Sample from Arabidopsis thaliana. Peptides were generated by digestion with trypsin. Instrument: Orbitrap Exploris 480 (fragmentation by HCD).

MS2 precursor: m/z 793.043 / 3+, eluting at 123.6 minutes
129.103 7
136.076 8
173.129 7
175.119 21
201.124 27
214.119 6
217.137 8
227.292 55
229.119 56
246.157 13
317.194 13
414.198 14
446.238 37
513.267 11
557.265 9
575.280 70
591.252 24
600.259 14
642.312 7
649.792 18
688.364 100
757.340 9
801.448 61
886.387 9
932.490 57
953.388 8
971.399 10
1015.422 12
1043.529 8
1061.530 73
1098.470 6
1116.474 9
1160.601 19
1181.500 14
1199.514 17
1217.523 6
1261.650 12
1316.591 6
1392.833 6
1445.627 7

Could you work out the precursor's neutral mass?
The value is 2376.107 Da, the product of (m/z − 1.00728) and 3.

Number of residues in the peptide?
Residue count: 21.

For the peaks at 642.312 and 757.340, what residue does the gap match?
With a residue mass of 115.027, aspartate (D) matches the gap of 115.028.

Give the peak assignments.
  175.119 y1+
  201.124 a2+
  214.119 internal-VN
  229.119 b2+
  246.157 y2+
  317.194 y3+
  414.198 internal-EVNA
  446.238 y4+
  513.267 b5+
  557.265 y5-H2O+
  575.280 y5+
  642.312 b6+
  688.364 y6+
  757.340 b7+
  801.448 y7+
  886.387 b8+
  932.490 y8+
  1015.422 b9+
  1043.529 y9-H2O+
  1061.530 y9+
  1098.470 b10-H2O+
  1116.474 b10+
  1160.601 y10+
  1199.514 b11-H2O+
  1217.523 b11+
  1261.650 y11+
  1316.591 b12+
  1445.627 b13+

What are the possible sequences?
{"VEVNAEDEETTVEMILEEAAR": "99%"}

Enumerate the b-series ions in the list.
b2, b5, b6, b7, b8, b9, b10, b11, b12 and b13.

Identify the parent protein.
Acetyl-CoA carboxylase 1 (ACC1, Q38970), residues 1391 to 1411 (other genes whose proteins hold it: 3).

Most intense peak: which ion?
m/z 688.364 is assigned as y6+, that is, the last 6 residues (LEEAAR), charge 1+.